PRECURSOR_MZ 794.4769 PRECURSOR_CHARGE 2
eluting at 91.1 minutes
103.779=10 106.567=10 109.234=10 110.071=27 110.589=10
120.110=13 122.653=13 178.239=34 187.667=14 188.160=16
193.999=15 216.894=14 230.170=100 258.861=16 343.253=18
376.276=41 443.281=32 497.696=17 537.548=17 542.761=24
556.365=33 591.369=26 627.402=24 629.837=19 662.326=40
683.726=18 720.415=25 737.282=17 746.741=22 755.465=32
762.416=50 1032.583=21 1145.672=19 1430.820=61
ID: [TMT6plex]-GGVLAQIESQK[TMT6plex]
Est. probability: 99%
PTMs: a TMT 6/10/11-plex tag on the N-terminus and a TMT 6/10/11-plex tag on K11
Chemical formula: C64[13C]8H124N16[15N]2O21
Mass error: -0.3 ppm
Bonds covered: 7 of 10
Observed mass: 1586.939 Da
Labelled peaks: 230.170 = tag ion | 376.276 = y1 | 556.365 = b4 | 755.465 = b6 | 443.281 = b3 | 591.369 = y3 | 720.415 = y4 | 627.402 = b5 | 1032.583 = y7 | 1145.672 = y8

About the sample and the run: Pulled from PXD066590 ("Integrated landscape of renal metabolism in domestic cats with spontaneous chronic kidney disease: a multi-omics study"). The sample was sourced from Felis catus. Experimental condition: material: kidney medulla. Digestion: trypsin. Instrument for these spectra: Orbitrap Fusion Lumos.